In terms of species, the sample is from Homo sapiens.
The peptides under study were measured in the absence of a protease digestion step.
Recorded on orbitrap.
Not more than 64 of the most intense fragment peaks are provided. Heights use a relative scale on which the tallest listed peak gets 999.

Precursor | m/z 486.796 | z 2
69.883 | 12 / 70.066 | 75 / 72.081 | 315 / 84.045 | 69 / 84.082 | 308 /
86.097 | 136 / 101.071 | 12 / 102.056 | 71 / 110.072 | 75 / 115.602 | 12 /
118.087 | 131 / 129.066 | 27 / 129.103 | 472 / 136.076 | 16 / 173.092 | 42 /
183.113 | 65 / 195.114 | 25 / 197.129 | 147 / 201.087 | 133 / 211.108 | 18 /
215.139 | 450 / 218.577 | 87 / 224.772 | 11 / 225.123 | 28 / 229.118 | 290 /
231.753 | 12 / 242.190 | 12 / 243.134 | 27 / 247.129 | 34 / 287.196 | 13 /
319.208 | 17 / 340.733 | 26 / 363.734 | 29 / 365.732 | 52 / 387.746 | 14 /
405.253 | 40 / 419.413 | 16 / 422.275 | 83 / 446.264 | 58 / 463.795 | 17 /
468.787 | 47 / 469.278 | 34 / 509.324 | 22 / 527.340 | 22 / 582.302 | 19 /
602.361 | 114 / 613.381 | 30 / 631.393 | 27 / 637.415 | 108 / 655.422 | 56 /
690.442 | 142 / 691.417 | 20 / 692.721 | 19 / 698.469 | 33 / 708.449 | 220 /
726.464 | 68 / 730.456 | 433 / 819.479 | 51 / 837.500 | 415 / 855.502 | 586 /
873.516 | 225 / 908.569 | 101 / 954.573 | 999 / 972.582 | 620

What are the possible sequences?
EIKRKAEV 99%

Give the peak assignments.
m/z 72.08: imm. V
m/z 84.05: imm. E-H2O
m/z 84.08: imm. K-NH3
m/z 86.10: imm. L/I
m/z 102.06: a(1)+
m/z 118.09: y(1)+
m/z 173.09: AE-CO internal
m/z 201.09: AE internal
m/z 215.14: a(2)+
m/z 225.12: b(2)-H2O+
m/z 229.12: y(2)-H2O+
m/z 243.13: b(2)+
m/z 247.13: y(2)+
m/z 319.21: b(5)-H2O++
m/z 363.73: b(6)++
m/z 365.73: y(6)++
m/z 422.28: y(7)++
m/z 446.26: y(4)+
m/z 509.32: b(4)-H2O+
m/z 527.34: b(4)+
m/z 602.36: y(5)+
m/z 637.42: b(5)-H2O+
m/z 655.42: b(5)+
m/z 698.47: a(6)+
m/z 708.45: b(6)-H2O+
m/z 726.46: b(6)+
m/z 730.46: y(6)+
m/z 837.50: b(7)-H2O+
m/z 855.50: b(7)+
m/z 972.58: precursor+

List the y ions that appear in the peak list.
y1, y2, y4, y5, y6 and y7.

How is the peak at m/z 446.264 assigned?
You are looking at y(4)+ at m/z 446.264, which corresponds to the last 4 residues (KAEV), charge 1+.